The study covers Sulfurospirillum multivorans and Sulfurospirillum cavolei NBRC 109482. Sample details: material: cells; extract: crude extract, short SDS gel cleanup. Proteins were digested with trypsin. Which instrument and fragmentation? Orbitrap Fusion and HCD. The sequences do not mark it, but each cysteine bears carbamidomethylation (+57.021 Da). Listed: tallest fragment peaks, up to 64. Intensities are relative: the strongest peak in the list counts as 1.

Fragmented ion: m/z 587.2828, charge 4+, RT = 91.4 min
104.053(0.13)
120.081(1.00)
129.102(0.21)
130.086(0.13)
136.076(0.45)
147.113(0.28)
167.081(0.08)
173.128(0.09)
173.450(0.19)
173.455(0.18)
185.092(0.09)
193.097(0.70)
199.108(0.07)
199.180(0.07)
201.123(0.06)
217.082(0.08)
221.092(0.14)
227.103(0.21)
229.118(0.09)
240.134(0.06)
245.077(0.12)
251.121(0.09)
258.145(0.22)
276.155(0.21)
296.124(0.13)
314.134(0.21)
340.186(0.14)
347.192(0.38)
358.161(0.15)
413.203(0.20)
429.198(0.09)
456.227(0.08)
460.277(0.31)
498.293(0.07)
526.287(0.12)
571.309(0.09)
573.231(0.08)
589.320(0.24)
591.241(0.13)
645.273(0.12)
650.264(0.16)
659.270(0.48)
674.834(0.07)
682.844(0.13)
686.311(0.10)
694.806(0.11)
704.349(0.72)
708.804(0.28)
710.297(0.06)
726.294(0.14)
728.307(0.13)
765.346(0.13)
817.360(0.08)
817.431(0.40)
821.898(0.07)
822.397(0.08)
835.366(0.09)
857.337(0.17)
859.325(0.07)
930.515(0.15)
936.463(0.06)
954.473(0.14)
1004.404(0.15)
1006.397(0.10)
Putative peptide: GYGSPEIMFPSEVLIDELAEK with a sodium ion in place of a proton (+21.982 Da) (unlocalised)
Estimated probability: 0.90
Precursor neutral mass: 2345.102 Da
Marked peaks:
- Imm-M, 104.05
- Imm-F, 120.08
- y1-H2O, 129.10
- y1-NH3, 130.09
- Imm-Y, 136.08
- y1, 147.11
- internal-SP-H2O, 167.08
- internal-SP, 185.09
- a2, 193.10
- internal-PE-CO, 199.11
- internal-ID-CO, 201.12
- internal-DE-CO, 217.08
- b2, 221.09
- internal-PE, 227.10
- internal-ID, 229.12
- internal-DE, 245.08
- y2-H2O, 258.15
- y2, 276.16
- internal-SPE-H2O, 296.12
- internal-SPE, 314.13
- internal-PEI, 340.19
- y3, 347.19
- internal-IDE, 358.16
- internal-DELA, 429.20
- y4, 460.28
- y5-H2O, 571.31
- b6-H2O, 573.23
- y5, 589.32
- b6, 591.24
- y12 2+, 682.84
- b7-H2O, 686.31
- y6, 704.35
- b8-H2O, 817.36
- y7, 817.43
- y14 2+, 821.90
- y14 2+ M+1, 822.40
- b8, 835.37
- y8, 930.52